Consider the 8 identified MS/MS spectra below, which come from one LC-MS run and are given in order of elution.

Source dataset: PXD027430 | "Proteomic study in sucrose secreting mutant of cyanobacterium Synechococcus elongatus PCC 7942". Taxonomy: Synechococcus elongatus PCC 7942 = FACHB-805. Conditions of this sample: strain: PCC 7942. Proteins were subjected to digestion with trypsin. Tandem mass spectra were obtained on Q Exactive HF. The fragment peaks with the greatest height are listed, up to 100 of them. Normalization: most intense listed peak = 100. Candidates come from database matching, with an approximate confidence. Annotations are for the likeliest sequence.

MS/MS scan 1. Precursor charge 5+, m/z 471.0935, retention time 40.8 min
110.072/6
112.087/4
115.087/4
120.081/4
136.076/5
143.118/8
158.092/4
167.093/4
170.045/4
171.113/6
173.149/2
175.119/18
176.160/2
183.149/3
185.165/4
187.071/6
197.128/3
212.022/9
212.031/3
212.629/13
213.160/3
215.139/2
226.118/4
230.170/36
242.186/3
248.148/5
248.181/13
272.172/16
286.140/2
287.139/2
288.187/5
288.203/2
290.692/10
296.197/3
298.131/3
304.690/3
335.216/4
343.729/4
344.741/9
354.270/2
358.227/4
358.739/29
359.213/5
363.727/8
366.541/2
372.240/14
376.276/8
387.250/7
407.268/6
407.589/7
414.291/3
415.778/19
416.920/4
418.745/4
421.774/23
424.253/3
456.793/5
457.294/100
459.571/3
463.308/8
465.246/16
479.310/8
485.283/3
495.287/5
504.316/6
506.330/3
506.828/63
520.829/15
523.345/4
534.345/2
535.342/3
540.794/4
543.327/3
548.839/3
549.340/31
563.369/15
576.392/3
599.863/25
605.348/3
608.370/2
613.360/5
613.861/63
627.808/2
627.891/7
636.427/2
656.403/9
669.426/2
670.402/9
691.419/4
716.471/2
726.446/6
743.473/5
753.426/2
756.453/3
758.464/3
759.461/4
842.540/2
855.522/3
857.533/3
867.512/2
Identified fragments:
m/z 175.119: y1
m/z 343.729: y4++
m/z 743.473: y5
m/z 372.240: y5++
m/z 842.540: y6
m/z 421.774: y6++
m/z 457.294: y7++
m/z 506.828: y8++
m/z 563.369: y9++
m/z 627.891: y10++
m/z 656.403: y11++
m/z 359.213: b1
m/z 716.471: b2
m/z 358.739: b2++
m/z 407.268: b3++
m/z 520.829: b5++
m/z 549.340: b6++
m/z 613.861: b7++
m/z 670.402: b8++
m/z 726.446: b15+++
m/z 158.092: y1-NH3
m/z 669.426: y4-NH3
m/z 335.216: y4-NH3++
m/z 363.727: y5-NH3++
m/z 605.348: b7-NH3++
m/z 143.118: internal VA-CO
m/z 171.113: internal VA
m/z 185.165: internal IV-CO
m/z 187.071: internal GE
m/z 213.160: internal IV
m/z 226.118: internal PQ
m/z 286.140: internal VGE
m/z 112.087: R-NH3 immonium
m/z 230.170: tag ion
Potential peptides:
#1 [+229.1629]-EK[+229.1629]PQVGEIVAVGPGK[+229.1629]R: very strong
Chemical formula: C97[13C]12H186N25[15N]3O28 | Monoisotopic mass: 2350.4305 Da | Source protein: Co-chaperonin GroES (groES, P22880) | Order not shown by the fragments: Q4-V5, P13-K15

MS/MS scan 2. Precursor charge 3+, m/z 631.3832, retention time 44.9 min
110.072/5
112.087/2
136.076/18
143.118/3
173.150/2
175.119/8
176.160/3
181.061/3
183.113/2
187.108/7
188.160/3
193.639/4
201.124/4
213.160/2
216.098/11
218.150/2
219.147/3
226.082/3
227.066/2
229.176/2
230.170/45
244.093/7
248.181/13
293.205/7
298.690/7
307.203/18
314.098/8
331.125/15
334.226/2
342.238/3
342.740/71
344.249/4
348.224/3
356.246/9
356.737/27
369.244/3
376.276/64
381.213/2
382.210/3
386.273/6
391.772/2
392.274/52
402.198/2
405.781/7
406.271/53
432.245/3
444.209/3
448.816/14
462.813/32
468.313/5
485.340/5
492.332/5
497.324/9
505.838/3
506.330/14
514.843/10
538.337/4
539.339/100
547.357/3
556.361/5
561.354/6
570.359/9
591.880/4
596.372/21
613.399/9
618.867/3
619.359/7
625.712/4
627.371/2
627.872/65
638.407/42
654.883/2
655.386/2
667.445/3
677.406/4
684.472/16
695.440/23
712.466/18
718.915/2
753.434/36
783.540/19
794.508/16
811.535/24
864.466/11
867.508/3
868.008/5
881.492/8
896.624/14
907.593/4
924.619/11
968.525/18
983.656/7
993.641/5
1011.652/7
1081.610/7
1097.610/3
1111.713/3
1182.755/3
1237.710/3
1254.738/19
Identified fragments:
m/z 376.276: y1
m/z 539.339: y2
m/z 638.407: y3
m/z 753.434: y4
m/z 881.492: y5
m/z 968.525: y6
m/z 1081.610: y7
m/z 386.273: b1
m/z 193.639: b1++
m/z 485.340: b2
m/z 613.399: b3
m/z 307.203: b3++
m/z 712.466: b4
m/z 356.737: b4++
m/z 811.535: b5
m/z 406.271: b5++
m/z 924.619: b6
m/z 462.813: b6++
m/z 1011.652: b7
m/z 506.330: b7++
m/z 570.359: b8++
m/z 1254.738: b9
m/z 627.872: b9++
m/z 677.406: b10++
m/z 864.466: y5-NH3
m/z 432.245: y5-H2O++
m/z 468.313: b2-NH3
m/z 596.372: b3-NH3
m/z 298.690: b3-NH3++
m/z 695.440: b4-NH3
m/z 348.224: b4-NH3++
m/z 794.508: b5-NH3
m/z 907.593: b6-NH3
m/z 993.641: b7-H2O
m/z 497.324: b7-H2O++
m/z 561.354: b8-H2O++
m/z 1237.710: b9-NH3
m/z 618.867: b9-H2O++
m/z 619.359: b9-NH3++
m/z 684.472: a4
m/z 783.540: a5
m/z 896.624: a6
m/z 983.656: a7
m/z 625.712: precursor-NH3+++
m/z 183.113: internal LS-H2O
m/z 201.124: internal LS
m/z 213.160: internal VL
m/z 216.098: internal SQ
m/z 244.093: internal QD
m/z 331.125: internal SQD
m/z 444.209: internal LSQD
m/z 112.087: R-NH3 immonium
m/z 136.076: Y immonium
m/z 230.170: tag ion
Potential peptides:
#1 [+229.1629]-RVQVVLSQDVYK[+229.1629]: very strong
Chemical formula: C80[13C]8H148N20[15N]2O23 | Monoisotopic mass: 1891.1297 Da | Source protein: Large ribosomal subunit protein bL9 (rplI, Q31K30) | Order not shown by the fragments: none

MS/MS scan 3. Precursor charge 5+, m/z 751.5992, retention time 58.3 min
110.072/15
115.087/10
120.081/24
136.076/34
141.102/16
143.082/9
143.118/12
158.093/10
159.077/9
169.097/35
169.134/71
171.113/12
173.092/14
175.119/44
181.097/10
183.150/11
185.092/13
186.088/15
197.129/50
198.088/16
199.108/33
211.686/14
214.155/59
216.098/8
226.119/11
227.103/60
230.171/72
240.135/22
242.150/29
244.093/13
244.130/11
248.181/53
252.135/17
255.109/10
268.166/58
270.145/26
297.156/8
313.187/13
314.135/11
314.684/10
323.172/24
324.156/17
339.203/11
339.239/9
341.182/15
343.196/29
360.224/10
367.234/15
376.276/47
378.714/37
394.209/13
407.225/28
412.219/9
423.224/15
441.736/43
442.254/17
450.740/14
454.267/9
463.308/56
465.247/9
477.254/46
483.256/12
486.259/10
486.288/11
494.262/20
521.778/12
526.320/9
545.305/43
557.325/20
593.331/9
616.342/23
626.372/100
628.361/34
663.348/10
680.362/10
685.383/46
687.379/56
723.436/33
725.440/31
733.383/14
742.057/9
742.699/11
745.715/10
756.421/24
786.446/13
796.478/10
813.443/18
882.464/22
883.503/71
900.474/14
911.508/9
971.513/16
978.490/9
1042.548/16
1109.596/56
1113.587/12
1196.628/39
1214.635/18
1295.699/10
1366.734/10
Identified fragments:
m/z 175.119: y1
m/z 545.305: y5
m/z 616.342: y6
m/z 687.379: y7
m/z 786.446: y8
m/z 883.503: y9
m/z 442.254: y9++
m/z 1109.596: y11
m/z 1196.628: y12
m/z 1295.699: y13
m/z 1366.734: y14
m/z 486.288: b2
m/z 557.325: b3
m/z 628.361: b4
m/z 685.383: b5
m/z 756.421: b6
m/z 813.443: b7
m/z 900.474: b8
m/z 971.513: b9
m/z 1042.548: b10
m/z 1113.587: b11
m/z 1214.635: b12
m/z 158.093: y1-NH3
m/z 882.464: b8-H2O
m/z 186.088: internal GAG
m/z 198.088: internal AGS-H2O
m/z 216.098: internal AGS
m/z 226.119: internal AAT-H2O
m/z 240.135: internal PAA
m/z 242.150: internal VAA
m/z 244.130: internal AAT
m/z 252.135: internal ATP-H2O
m/z 268.166: internal PVA
m/z 270.145: internal ATP
m/z 314.135: internal SPE
m/z 324.156: internal PEP
m/z 339.203: internal PVAA
m/z 341.182: internal AATP
m/z 367.234: internal PVAV
m/z 412.219: internal PAATA
m/z 423.224: internal PEPV
m/z 454.267: internal PVAVS
m/z 483.256: internal PAATAA
m/z 494.262: internal PEPVA
m/z 593.331: internal PEPVAV
m/z 230.171: tag ion
Potential peptides:
#1 [+229.1629]-QQAAGAGSAAATPATPAATAAPEPVAVSPEPVAAPTATR: very strong
Chemical formula: C159[13C]4H266N45[15N]O55 | Monoisotopic mass: 3752.9536 Da | Order not shown by the fragments: Q1-Q2, P13-V25, P29-E30, P35-T38

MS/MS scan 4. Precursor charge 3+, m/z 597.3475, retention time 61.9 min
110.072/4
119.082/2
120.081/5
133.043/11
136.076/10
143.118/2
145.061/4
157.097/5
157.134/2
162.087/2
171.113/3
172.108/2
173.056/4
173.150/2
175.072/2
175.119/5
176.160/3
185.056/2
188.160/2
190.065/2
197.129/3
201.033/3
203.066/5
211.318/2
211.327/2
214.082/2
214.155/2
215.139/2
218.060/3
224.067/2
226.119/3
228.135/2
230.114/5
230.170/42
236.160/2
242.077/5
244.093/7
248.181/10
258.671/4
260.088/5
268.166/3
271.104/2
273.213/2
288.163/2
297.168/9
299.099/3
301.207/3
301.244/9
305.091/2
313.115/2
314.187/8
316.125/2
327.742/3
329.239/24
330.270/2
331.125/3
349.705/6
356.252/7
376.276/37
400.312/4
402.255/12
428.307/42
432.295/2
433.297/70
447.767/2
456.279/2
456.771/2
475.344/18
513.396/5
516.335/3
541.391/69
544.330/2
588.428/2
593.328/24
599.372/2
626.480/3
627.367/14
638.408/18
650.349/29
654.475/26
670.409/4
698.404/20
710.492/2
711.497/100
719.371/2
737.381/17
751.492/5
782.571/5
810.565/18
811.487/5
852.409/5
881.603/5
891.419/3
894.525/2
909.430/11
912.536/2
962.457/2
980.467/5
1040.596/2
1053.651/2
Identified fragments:
m/z 376.276: y1
m/z 433.297: y2
m/z 593.328: y3
m/z 297.168: y3++
m/z 650.349: y4
m/z 737.381: y5
m/z 852.409: y6
m/z 909.430: y7
m/z 980.467: y8
m/z 329.239: b1
m/z 428.307: b2
m/z 541.391: b3
m/z 654.475: b4
m/z 711.497: b5
m/z 810.565: b6
m/z 881.603: b7
m/z 1053.651: b9
m/z 719.371: y5-H2O
m/z 891.419: y7-H2O
m/z 962.457: y8-H2O
m/z 301.244: a1
m/z 400.312: a2
m/z 513.396: a3
m/z 626.480: a4
m/z 782.571: a6
m/z 143.118: internal IG-CO
m/z 145.061: internal SG
m/z 157.097: internal GV
m/z 171.113: internal IG
m/z 173.056: internal GD
m/z 175.072: internal DS-CO
m/z 185.056: internal DS-H2O
m/z 190.065: internal GC[+57.0215]-CO
m/z 203.066: internal DS
m/z 218.060: internal GC[+57.0215]
m/z 228.135: internal GVA
m/z 242.077: internal GDS-H2O
m/z 244.093: internal AGD
m/z 260.088: internal GDS
m/z 305.091: internal SGC[+57.0215]
m/z 331.125: internal AGDS
m/z 133.043: C(cam) immonium
m/z 230.170: tag ion
Potential peptides:
#1 [+229.1629]-VVLIGVAGDSGC[+57.0215]GK[+229.1629]: very strong
Chemical formula: C72[13C]8H138N18[15N]2O23S | Monoisotopic mass: 1789.0174 Da | Order not shown by the fragments: none
Another precursor seems to contribute: [+229.1629]-ATPQALTQIYVK[+229.1629], 3+, precursor 597.70. Ions: b2 402.255, y2 475.344, b4 627.367, y3 638.408, b5 698.404, y4 751.492, b6 811.487, b7 912.536, b8 1040.596

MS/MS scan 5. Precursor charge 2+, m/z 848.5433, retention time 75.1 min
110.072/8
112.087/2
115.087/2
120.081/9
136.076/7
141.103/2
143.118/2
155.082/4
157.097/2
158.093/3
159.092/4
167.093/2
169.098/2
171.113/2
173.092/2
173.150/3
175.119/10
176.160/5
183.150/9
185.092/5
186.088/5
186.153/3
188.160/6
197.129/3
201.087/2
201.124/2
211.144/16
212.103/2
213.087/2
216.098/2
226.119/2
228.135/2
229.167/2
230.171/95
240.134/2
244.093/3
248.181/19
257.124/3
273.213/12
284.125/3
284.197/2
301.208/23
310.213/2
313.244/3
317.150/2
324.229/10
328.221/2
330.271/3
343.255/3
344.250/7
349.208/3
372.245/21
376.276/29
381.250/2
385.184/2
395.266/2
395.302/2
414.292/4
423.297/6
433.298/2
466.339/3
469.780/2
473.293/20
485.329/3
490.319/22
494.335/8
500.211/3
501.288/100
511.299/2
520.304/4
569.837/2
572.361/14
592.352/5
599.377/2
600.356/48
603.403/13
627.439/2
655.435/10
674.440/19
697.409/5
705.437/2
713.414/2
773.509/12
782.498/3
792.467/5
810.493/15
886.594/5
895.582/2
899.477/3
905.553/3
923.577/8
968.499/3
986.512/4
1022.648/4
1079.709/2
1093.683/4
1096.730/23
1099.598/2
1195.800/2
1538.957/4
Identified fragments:
m/z 376.276: y1
m/z 490.319: y2
m/z 603.403: y3
m/z 674.440: y4
m/z 773.509: y5
m/z 886.594: y6
m/z 1096.730: y8
m/z 1195.800: y9
m/z 301.208: b1
m/z 372.245: b2
m/z 501.288: b3
m/z 600.356: b4
m/z 697.409: b5
m/z 810.493: b6
m/z 923.577: b7
m/z 1022.648: b8
m/z 1093.683: b9
m/z 1079.709: y8-NH3
m/z 273.213: a1
m/z 344.250: a2
m/z 473.293: a3
m/z 572.361: a4
m/z 782.498: a6
m/z 895.582: a7
m/z 143.118: internal VA-CO
m/z 171.113: internal VA
m/z 173.092: internal AE-CO
m/z 183.150: internal PL-CO
m/z 197.129: internal VP
m/z 201.087: internal AE
m/z 211.144: internal PL
m/z 228.135: internal IN
m/z 284.197: internal IVA
m/z 310.213: internal VPL
m/z 324.229: internal PLI
m/z 423.297: internal VPLI
m/z 494.335: internal PLIVA
m/z 230.171: tag ion
Potential peptides:
#1 [+229.1629]-AAEVPLIVAINK[+229.1629]: very strong
Chemical formula: C73[13C]8H140N16[15N]2O20 | Monoisotopic mass: 1695.0700 Da | Order not shown by the fragments: none

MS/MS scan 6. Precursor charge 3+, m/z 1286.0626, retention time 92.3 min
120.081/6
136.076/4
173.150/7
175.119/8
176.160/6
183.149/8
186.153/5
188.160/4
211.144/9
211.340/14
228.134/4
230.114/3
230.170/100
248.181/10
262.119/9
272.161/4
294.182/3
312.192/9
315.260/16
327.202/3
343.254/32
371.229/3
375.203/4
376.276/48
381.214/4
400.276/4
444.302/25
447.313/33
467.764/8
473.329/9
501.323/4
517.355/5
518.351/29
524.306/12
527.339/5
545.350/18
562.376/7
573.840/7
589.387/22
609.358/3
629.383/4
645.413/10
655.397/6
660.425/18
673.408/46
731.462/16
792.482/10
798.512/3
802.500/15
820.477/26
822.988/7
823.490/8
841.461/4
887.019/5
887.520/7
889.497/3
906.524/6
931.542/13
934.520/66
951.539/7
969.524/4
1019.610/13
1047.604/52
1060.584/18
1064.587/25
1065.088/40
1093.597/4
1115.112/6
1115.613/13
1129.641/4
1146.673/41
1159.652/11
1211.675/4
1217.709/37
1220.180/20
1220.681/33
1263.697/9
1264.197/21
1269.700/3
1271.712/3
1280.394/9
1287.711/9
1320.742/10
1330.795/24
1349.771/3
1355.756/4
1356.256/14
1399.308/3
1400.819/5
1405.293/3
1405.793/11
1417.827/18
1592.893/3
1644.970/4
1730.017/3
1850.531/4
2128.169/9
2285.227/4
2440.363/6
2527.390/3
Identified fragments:
m/z 376.276: y1
m/z 447.313: y2
m/z 518.351: y3
m/z 589.387: y4
m/z 660.425: y5
m/z 731.462: y6
m/z 802.500: y7
m/z 931.542: y8
m/z 1060.584: y9
m/z 1159.652: y10
m/z 1287.711: y11
m/z 1644.970: y12
m/z 822.988: y12++
m/z 887.019: y13++
m/z 951.539: y14++
m/z 2128.169: y16
m/z 1064.587: y16++
m/z 1115.112: y17++
m/z 1220.180: y19++
m/z 1263.697: y20++
m/z 1355.756: y22++
m/z 1405.293: y23++
m/z 343.254: b1
m/z 444.302: b2
m/z 545.350: b3
m/z 673.408: b4
m/z 820.477: b5
m/z 934.520: b6
m/z 1047.604: b7
m/z 1146.673: b8
m/z 1217.709: b9
m/z 1330.795: b10
m/z 1417.827: b11
m/z 501.323: y3-NH3
m/z 1269.700: y11-H2O
m/z 1211.675: y19-NH3++
m/z 527.339: b3-H2O
m/z 655.397: b4-H2O
m/z 1129.641: b8-NH3
m/z 315.260: a1
m/z 517.355: a3
m/z 645.413: a4
m/z 792.482: a5
m/z 906.524: a6
m/z 1019.610: a7
m/z 1280.394: precursor-NH3+++
m/z 183.149: internal PL-CO
m/z 211.144: internal PL
m/z 228.134: internal NI
m/z 230.114: internal TQ
m/z 262.119: internal FN
m/z 272.161: internal ALS
m/z 294.182: internal PLT-H2O
m/z 312.192: internal PLT
m/z 327.202: internal NIV
m/z 371.229: internal VALS
m/z 375.203: internal FNI
m/z 841.461: internal PEEQK[+229.1629]
m/z 969.524: internal PEEQK[+229.1629]Q
m/z 120.081: F immonium
m/z 230.170: tag ion
m/z 823.490: y12++ isotope
m/z 887.520: y13++ isotope
m/z 1065.088: y16++ isotope
m/z 1115.613: y17++ isotope
m/z 1220.681: y19++ isotope
m/z 1264.197: y20++ isotope
Potential peptides:
#1 [+229.1629]-LTTQFNIVALSPLTPEEQK[+229.1629]QVEEAAAAAAK[+229.1629]: very strong
Chemical formula: C164[13C]12H290N39[15N]3O53 | Monoisotopic mass: 3855.1602 Da | Order not shown by the fragments: P12-L13, P15-E16

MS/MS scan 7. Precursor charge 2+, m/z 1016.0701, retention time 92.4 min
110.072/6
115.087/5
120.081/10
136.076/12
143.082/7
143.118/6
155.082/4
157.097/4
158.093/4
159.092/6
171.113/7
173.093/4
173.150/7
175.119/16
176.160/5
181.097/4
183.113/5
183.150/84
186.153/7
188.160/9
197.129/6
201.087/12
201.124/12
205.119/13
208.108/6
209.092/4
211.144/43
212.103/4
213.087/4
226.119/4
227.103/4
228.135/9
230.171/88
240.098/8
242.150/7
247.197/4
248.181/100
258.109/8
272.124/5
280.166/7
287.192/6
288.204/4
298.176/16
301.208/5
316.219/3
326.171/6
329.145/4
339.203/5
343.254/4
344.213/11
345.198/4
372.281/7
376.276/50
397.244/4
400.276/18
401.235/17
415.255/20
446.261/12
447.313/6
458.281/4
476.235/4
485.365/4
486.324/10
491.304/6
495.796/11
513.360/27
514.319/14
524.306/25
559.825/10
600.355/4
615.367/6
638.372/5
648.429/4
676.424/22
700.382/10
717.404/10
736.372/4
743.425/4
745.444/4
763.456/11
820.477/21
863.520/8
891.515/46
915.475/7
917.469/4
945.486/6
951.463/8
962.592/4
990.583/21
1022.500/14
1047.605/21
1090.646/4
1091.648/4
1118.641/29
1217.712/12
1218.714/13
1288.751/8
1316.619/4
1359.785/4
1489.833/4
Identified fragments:
m/z 205.119: y2
m/z 415.255: y4
m/z 287.192: b1
m/z 400.276: b2
m/z 513.360: b3
m/z 676.424: b4
m/z 763.456: b5
m/z 820.477: b6
m/z 891.515: b7
m/z 990.583: b8
m/z 1047.605: b9
m/z 1118.641: b10
m/z 1217.712: b11
m/z 1288.751: b12
m/z 1359.785: b13
m/z 397.244: y4-H2O
m/z 745.444: b5-H2O
m/z 372.281: a2
m/z 485.365: a3
m/z 648.429: a4
m/z 863.520: a7
m/z 962.592: a8
m/z 1090.646: a10
m/z 228.135: internal GAV
m/z 242.150: internal AVA
m/z 272.124: internal AAE
m/z 280.166: internal PIS-H2O
m/z 298.176: internal PIS
m/z 329.145: internal AEQ
m/z 339.203: internal QPI
m/z 136.076: Y immonium
m/z 230.171: tag ion
m/z 1091.648: a10 isotope
m/z 1218.714: b11 isotope
Potential peptides:
#1 [+229.1629]-GLLYSGAVGAVAAEQPISV: very strong
Chemical formula: C89[13C]4H152N21[15N]O28 | Monoisotopic mass: 2030.1251 Da | Source protein: Pyruvate kinase (Synpcc7942_0098, Q31S39) | Order not shown by the fragments: E14-Q15, P16-I17, S18-V19

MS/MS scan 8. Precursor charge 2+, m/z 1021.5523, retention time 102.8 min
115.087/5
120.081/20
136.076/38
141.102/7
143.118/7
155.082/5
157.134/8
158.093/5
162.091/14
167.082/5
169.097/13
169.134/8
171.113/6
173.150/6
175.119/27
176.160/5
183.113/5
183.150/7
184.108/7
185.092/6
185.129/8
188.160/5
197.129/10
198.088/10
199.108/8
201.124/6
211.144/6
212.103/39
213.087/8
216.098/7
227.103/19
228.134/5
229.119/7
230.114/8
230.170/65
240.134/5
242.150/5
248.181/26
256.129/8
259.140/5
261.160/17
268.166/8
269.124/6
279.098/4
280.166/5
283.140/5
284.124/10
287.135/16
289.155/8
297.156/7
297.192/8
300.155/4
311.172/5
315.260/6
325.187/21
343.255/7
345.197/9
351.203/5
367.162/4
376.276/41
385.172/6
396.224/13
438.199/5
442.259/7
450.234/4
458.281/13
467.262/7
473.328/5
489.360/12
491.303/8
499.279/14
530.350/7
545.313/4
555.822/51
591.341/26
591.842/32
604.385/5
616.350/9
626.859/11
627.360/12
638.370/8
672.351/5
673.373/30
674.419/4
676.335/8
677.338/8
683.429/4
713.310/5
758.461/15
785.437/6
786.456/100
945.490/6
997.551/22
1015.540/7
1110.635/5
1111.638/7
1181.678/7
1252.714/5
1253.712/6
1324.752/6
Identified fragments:
m/z 343.255: b1
m/z 458.281: b2
m/z 545.313: b3
m/z 616.350: b4
m/z 673.373: b5
m/z 786.456: b6
m/z 997.551: b8
m/z 1110.635: b9
m/z 1181.678: b10
m/z 1252.714: b11
m/z 315.260: a1
m/z 758.461: a6
m/z 230.170: tag ion
m/z 1111.638: b9 isotope
m/z 1253.712: b11 isotope
Potential peptides:
#1 [+229.1629]-LDSAGLPNLAAAVGSAAIDS: very strong
Chemical formula: C85[13C]4H149N22[15N]O31 | Monoisotopic mass: 2041.0894 Da | Order not shown by the fragments: P7-N8, A12-S20